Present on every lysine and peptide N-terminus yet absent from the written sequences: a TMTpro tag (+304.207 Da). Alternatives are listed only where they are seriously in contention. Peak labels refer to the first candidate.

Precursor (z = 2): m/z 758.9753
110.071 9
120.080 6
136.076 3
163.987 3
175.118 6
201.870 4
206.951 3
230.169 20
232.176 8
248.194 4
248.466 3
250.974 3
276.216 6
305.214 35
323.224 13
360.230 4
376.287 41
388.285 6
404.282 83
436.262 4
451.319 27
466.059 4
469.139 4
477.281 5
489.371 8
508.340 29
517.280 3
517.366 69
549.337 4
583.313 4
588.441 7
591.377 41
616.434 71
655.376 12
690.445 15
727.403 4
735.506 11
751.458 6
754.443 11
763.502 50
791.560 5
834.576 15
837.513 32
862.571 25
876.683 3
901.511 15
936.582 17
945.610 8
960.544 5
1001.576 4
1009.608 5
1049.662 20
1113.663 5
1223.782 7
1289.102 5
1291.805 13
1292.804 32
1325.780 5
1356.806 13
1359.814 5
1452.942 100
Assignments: b_1 (404.28) | b_3 (616.43) | b_2 (517.37) | b_4 (763.50) | a_1 (376.29) | y_3-CH4SO (591.38) | cleaved tag (305.21) | y_5-CH4SO (837.51) | y_2 (508.34) | y_1 (451.32) | b_5 (862.57) | y_7-CH4SO (1049.66) | y_6-CH4SO (936.58) | a_5 (834.58) | y_4-CH4SO (690.45) | y_5 (901.51) | y_3 (655.38) | a_4 (735.51) | y_4 (754.44) | b_6-CH4SO (945.61) | a_2 (489.37) | a_3 (588.44) | immonium F (120.08) | y_7 (1113.66) | b_6 (1009.61) | internal-LVF (360.23)
Proposed sequence: VLVFVM[+15.9949]GK (confidence 99%)
Calculated monoisotopic mass: 1515.9344 Da | Bonds covered: 7 of 7 | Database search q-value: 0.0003 | From protein: Profilin-2 (Pfn2, Q9JJV2) | Location: 109-116

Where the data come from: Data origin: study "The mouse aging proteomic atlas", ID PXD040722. Origin (species): Mus musculus. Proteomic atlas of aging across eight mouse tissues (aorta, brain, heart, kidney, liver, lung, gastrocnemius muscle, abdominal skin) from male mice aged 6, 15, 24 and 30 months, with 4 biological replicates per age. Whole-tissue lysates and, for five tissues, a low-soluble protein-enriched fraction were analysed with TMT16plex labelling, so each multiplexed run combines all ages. Sample conditions: strain: C57BL/6J; genotype: wild type; mixed in run: ages 6, 15, 24 and 30 months. Proteolysis: trypsin. The measurements were made on Orbitrap Fusion Lumos.